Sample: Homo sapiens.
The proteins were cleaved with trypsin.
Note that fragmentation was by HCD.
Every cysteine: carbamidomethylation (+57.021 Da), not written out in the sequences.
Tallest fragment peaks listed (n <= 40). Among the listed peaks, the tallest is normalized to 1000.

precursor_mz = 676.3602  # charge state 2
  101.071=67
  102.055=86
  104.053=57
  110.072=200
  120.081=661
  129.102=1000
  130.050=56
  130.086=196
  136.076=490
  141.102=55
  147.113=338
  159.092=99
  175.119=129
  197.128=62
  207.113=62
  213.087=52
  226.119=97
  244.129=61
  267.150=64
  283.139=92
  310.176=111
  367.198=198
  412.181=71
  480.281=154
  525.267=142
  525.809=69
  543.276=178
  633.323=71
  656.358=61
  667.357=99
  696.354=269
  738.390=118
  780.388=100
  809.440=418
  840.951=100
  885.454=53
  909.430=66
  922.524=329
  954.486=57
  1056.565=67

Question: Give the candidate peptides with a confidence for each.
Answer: (ac)-SGDKLLSELGYK (almost certain, 99%)

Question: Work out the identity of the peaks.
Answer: y1-H2O (129.10), imm Y (136.08), y7 (809.44), y1 (147.11), y8 (922.52), y6 (696.35), y3 (367.20), y1-NH3 (130.09), b5 (543.28), y4 (480.28), b5-H2O (525.27), y2 (310.18), precursor-H2O++ (667.36), a1 (102.06), b4-H2O (412.18), y9++ (525.81), b6 (656.36), internal DK (244.13), b1 (130.05)

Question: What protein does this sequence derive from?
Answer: Testis-specific serine/threonine-protein kinase 6 (TSSK6, Q9BXA6), residues 2 to 13.

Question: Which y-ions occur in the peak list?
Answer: y1, y2, y3, y4, y6, y7, y8 and y9.

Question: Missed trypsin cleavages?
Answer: Yes; the enzyme missed 1, after K4.